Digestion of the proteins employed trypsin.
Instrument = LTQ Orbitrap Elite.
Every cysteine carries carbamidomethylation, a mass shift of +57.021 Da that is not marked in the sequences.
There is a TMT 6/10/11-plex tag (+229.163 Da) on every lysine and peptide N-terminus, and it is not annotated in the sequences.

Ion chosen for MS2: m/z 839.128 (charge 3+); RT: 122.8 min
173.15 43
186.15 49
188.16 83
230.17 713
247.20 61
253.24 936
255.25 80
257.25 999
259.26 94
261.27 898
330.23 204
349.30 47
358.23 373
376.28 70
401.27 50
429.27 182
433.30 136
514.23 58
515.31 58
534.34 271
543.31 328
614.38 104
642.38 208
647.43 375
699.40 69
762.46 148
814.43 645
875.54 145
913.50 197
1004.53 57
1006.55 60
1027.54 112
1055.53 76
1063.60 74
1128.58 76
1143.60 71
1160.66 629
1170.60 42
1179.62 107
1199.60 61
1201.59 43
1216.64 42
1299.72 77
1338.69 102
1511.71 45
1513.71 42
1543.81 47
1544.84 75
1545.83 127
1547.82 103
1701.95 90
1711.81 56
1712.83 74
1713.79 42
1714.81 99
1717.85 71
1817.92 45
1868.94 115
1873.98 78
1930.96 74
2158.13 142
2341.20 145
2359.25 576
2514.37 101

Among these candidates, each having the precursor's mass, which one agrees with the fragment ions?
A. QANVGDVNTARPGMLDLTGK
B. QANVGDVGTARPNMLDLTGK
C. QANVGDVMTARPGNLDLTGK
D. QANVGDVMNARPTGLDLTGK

A

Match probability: 99%
What each peak is: tag ion at 230.17 | b6 at 814.43 | y9 at 1160.66 | y4 at 647.43 | b1 at 358.23 | b3 at 543.31 | y3 at 534.34 | b4 at 642.38 | a1 at 330.23 | b7 at 913.50 | b2 at 429.27 | y5 at 762.46 | y6 at 875.54 | y2 at 433.30 | b16 at 1868.94 | b8 at 1027.54 | a4 at 614.38 | b11-NH3 at 1338.69 | y14 at 1701.95 | y16 at 1873.98 | y10-NH3 at 1299.72 | b9 at 1128.58 | y8 at 1063.60 | y1 at 376.28 | b5 at 699.40 | a3 at 515.31 | PGMLD internal at 514.23 | a2 at 401.27